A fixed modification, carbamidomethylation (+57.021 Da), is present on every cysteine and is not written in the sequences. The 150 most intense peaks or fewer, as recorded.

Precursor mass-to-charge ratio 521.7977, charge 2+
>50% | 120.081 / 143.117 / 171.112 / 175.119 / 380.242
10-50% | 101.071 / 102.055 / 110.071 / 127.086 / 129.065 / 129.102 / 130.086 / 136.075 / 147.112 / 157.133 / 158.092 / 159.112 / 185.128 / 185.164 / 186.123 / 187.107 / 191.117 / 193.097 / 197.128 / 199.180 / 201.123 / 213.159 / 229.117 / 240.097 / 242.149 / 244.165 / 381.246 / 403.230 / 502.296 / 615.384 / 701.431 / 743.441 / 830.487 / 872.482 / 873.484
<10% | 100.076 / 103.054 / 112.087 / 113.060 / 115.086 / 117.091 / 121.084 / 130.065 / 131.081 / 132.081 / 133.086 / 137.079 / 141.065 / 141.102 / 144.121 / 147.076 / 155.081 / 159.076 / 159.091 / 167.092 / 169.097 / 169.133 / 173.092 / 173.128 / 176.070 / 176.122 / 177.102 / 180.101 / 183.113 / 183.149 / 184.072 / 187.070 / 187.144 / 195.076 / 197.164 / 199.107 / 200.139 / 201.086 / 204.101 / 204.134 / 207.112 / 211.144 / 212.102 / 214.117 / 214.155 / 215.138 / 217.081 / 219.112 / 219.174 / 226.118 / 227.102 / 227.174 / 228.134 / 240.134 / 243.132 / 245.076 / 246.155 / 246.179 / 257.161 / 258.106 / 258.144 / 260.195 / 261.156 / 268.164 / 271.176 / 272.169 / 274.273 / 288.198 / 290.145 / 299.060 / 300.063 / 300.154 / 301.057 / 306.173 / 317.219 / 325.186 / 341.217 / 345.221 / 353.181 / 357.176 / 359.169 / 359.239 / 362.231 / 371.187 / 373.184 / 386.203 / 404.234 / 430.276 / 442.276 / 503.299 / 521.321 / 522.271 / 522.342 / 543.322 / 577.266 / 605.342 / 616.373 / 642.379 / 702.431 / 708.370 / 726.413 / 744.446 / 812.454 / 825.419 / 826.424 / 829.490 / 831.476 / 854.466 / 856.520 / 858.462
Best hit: AVEQLVLDR (confident)
Mods: none
Chemical formula: C45H79N13O15
Mass error: -1.0 ppm
Cleavages seen: 7 of 8
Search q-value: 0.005
Measured neutral mass: 1041.581 Da
Order not shown by the fragments: A1-V2
Peak annotations: 175.119 is y1, 290.145 is y2, 403.230 is y3, 502.296 is y4, 615.384 is y5, 743.441 is y6, 872.482 is y7, 171.112 is b2, 300.154 is b3, 158.092 is y1-NH3, 386.203 is y3-NH3, 726.413 is y6-NH3, 854.466 is y7-H2O, 143.117 is a2, 341.217 is internal QLV, 357.176 is internal VEQ, 101.071 is immonium Q, 102.055 is immonium E, 112.087 is immonium R-NH3, 144.121 is a2 13C, 176.122 is y1 13C, 404.234 is y3 13C, 503.299 is y4 13C, 744.446 is y6 13C, 873.484 is y7 13C

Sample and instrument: Enzyme: trypsin. The measurements used Q Exactive HF as the mass spectrometer and HCD for fragmentation.